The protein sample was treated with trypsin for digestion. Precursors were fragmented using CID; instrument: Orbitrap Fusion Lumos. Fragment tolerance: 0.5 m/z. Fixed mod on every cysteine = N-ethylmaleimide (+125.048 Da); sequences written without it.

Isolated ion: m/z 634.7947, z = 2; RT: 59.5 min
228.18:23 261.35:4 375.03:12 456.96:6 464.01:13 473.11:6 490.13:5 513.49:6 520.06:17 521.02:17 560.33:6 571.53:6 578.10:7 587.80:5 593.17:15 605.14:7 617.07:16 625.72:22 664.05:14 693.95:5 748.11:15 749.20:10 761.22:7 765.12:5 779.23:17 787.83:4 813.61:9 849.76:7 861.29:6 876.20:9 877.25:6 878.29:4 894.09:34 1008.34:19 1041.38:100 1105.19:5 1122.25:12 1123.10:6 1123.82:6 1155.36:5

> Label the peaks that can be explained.
1041.38 is y9; 894.09 is y8; 228.18 is b2 or y2-H2O; 625.72 is prec-H2O²⁺; 521.02 is y9²⁺; 779.23 is y7; 593.17 is y5; 664.05 is y6; 464.01 is y4; 375.03 is b3; 1122.25 is b10; 876.20 is y8-H2O; 578.10 is y10²⁺; 605.14 is b5; 761.22 is y7-H2O; 473.11 is b4-NH3; 1123.10 is b10+i; 1105.19 is b10-NH3; 490.13 is b4; 1155.36 is y10

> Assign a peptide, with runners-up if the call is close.
LNFDDAESMVK
Estimated probability: 99%

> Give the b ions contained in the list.
b3, b4, b5 and b10.

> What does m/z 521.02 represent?
The signal at m/z 521.02 corresponds to y9²⁺, namely the last 9 residues (FDDAESMVK), charge 2+.

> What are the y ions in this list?
y4, y5, y6, y7, y8, y9 and y10.

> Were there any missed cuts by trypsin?
Missed cleavages: none.